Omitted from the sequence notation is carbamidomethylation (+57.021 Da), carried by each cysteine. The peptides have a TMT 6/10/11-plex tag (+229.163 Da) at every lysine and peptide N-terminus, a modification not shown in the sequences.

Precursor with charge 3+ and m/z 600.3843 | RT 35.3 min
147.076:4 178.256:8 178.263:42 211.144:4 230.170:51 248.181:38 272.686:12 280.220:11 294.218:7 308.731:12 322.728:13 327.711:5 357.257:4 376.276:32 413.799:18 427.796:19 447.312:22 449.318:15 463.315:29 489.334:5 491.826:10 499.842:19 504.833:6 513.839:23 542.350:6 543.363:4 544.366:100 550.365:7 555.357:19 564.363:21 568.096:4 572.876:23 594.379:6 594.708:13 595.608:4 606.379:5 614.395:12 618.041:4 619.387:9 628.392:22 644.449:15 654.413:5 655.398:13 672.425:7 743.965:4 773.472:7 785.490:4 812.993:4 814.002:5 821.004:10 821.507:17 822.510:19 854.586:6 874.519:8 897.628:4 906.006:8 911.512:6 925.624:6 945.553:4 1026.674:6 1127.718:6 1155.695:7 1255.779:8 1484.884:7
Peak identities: {"211.144": "internal PL", "230.170": "tag ion", "272.686": "y3^2", "322.728": "b2^2", "376.276": "y1", "427.796": "b4^2", "447.312": "y2", "463.315": "b5^2", "504.833": "b6-H2O^2", "513.839": "b6^2", "544.366": "y3", "555.357": "b7-H2O^2", "564.363": "b7^2", "594.379": "parent-H2O^3", "594.708": "parent-NH3^3", "619.387": "b8-H2O^2", "628.392": "b8^2", "644.449": "b2", "654.413": "y4-H2O", "655.398": "y4-NH3", "672.425": "y4", "773.472": "y5", "854.586": "b4", "874.519": "y6", "897.628": "a5", "925.624": "b5", "945.553": "y7", "1026.674": "b6", "1127.718": "b7", "1155.695": "y9", "1255.779": "b8"}
Best candidate: GKPLATTQPAK (secure)
Mods: only the fixed ones | Theoretical neutral mass: 1798.1285 Da | Explained intensity: 59% | Residues the ladder does not order: G1-K2, P3-L4

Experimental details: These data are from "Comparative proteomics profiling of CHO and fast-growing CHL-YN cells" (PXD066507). Species of origin: Cricetulus griseus. The sample: tmt channels: CHO-K1-IgG cells, CHL-YN-IgG cells, lung tissue (triplicates); fraction: 23. Peptides were generated by digestion with trypsin. Run on Orbitrap Fusion Lumos, fragmented with HCD.